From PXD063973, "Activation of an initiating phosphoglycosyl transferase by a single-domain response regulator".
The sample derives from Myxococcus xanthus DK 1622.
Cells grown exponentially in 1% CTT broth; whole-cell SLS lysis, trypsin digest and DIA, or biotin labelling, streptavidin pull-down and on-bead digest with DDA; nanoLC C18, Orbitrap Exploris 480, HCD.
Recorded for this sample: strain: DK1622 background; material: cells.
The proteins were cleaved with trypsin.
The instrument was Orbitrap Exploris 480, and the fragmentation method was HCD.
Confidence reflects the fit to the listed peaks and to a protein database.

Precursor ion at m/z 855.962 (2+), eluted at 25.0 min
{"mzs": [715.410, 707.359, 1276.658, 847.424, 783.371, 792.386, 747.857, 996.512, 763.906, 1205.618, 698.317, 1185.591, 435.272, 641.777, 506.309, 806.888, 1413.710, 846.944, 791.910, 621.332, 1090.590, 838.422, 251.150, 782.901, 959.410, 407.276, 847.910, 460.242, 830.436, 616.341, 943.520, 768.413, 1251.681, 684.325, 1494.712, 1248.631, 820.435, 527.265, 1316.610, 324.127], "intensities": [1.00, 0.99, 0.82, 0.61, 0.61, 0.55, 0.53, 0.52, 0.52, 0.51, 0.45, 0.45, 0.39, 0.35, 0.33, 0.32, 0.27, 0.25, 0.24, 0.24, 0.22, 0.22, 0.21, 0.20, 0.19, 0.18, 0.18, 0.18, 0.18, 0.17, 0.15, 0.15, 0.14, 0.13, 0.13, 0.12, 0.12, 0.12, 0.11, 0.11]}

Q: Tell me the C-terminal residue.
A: Lysine (K)

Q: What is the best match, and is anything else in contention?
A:
- AILHADFLDVRPTDK - near certain, 99%

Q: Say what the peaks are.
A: 251.150: LH internal; 324.127: HAD internal; 407.276: a4; 435.272: b4; 460.242: y4; 506.309: b5; 616.341: y5; 621.332: b6; 707.359: y12^2; 715.410: y6; 763.906: y13^2; 768.413: b7; 782.901: b14^2; 820.435: y14^2; 830.436: y7; 943.520: y8; 996.512: b9; 1090.590: y9; 1205.618: y10; 1251.681: b11; 1276.658: y11; 1413.710: y12

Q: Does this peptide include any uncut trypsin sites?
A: No missed sites.

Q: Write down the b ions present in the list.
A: b4, b5, b6, b7, b9, b11 and b14.

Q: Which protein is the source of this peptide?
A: Large ribosomal subunit protein bL25 (rplY, Q1D293), residues 90 to 104.

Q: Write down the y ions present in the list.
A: y4, y5, y6, y7, y8, y9, y10, y11, y12, y13 and y14.